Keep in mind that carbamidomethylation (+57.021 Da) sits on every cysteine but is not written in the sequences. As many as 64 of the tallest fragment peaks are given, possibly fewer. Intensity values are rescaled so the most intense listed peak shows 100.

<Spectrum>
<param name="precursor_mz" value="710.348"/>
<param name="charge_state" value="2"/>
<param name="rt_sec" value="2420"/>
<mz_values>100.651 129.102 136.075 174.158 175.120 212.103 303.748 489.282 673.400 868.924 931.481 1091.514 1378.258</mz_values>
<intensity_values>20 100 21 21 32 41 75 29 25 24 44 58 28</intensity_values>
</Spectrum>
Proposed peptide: ATGVCEEALSNIR - 90%
Calculated mass: 1418.6824 Da
Share of listed intensity explained: 44%
Cleavages seen: 5 of 12
Neutral mass: 1418.681 Da
Stretches of unproven order: A1-V4, A8-L9, S10-I12
Marked peaks: 1091.514 (y9); 931.481 (y8); 212.103 (b3-H2O); 175.120 (y1); 489.282 (y4); 673.400 (y6)

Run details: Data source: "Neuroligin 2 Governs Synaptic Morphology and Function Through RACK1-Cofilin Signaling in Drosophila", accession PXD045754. Organism(s): Drosophila melanogaster. The peptides come from proteins digested with trypsin. The peptide ions were fragmented by HCD; the mass spectrometer was Q Exactive.